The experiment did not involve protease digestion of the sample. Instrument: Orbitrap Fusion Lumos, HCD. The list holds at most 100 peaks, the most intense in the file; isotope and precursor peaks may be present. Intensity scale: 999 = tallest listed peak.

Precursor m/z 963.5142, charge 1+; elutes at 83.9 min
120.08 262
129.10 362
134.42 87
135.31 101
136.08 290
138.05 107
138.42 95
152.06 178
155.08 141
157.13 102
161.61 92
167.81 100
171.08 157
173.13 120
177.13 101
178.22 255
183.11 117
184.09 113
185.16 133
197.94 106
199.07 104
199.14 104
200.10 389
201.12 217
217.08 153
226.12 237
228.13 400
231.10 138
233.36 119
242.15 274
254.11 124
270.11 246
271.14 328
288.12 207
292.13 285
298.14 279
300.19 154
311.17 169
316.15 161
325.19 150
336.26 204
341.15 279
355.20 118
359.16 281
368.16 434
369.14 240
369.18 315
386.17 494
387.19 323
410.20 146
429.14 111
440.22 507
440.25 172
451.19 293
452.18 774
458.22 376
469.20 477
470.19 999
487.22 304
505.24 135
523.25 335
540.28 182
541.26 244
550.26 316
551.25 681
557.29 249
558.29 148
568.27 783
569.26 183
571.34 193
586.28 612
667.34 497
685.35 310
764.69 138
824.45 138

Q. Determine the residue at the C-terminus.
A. Phenylalanine, written F.

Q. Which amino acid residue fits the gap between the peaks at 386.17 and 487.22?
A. Measured gap 101.05 versus residue mass 101.05: a match to threonine (T).

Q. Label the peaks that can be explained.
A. 200.10 [b2+ +QA]; 271.14 [b3+ +A]; 386.17 [b4+ +D]; 487.22 [b5+ +T]; 586.28 [b6+ +V]; 685.35 [b7+ +V]; 368.16 [b4-H2O+]; 369.14 [b4-NH3+]; 469.20 [b5-H2O+]; 470.19 [b5-NH3+]; 568.27 [b6-H2O+]; 569.26 [b6-NH3+]; 667.34 [b7-H2O+]; 558.29 [a6+]; 270.11 [ADT-H2O internal]; 288.12 [ADT internal]; 298.14 [DTV-H2O internal]; 300.19 [TVV internal]; 316.15 [DTV internal]; 359.16 [AADT internal]; 387.19 [ADTV internal]; 120.08 [imm F]

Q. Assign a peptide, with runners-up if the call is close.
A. QAADTVVIF
Probability correct: 0.99

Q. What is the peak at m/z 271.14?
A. At m/z 271.14 the ion is b3+, which denotes the first 3 residues (QAA), charge 1+.

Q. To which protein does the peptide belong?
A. SWI/SNF-related matrix-associated actin-dependent regulator of chromatin subfamily A member 2 (SMARCA2, P51531), residues 1136 to 1144.